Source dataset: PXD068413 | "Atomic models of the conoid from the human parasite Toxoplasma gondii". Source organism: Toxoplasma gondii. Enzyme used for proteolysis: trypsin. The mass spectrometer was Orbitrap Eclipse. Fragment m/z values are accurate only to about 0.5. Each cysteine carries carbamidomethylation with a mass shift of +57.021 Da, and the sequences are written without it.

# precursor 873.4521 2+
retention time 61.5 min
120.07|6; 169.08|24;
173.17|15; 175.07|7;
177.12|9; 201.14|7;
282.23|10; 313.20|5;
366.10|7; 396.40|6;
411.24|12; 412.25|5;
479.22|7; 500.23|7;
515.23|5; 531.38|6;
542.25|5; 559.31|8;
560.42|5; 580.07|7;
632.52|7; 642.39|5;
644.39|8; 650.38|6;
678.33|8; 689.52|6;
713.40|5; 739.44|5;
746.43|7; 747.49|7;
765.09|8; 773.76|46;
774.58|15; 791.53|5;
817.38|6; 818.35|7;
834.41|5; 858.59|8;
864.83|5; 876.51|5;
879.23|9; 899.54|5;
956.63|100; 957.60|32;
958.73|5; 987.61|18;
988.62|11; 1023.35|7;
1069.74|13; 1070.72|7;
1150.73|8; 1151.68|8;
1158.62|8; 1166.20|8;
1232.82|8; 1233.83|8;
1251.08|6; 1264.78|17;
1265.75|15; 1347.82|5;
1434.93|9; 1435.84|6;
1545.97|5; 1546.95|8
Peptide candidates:
1. TVPAINYLGAGYDHVR	almost certain, 99%
Monoisotopic mass: 1744.8897 Da
Error: -0.0 ppm
Bond coverage: 9 of 15
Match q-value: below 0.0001
Neutral mass: 1744.890 Da
Stretches of unproven order: T1-V2, P3-I5, L8-G9, Y12-D13, H14-V15
Ion assignments: 175.07: y1, 411.24: y3, 689.52: y5, 746.43: y6, 817.38: y7, 987.61: y9, 1150.73: y10, 1264.78: y11, 1545.97: y14, 773.76: y14++, 201.14: b2, 173.17: a2, 412.25: y3 isotope, 988.62: y9 isotope, 1265.75: y11 isotope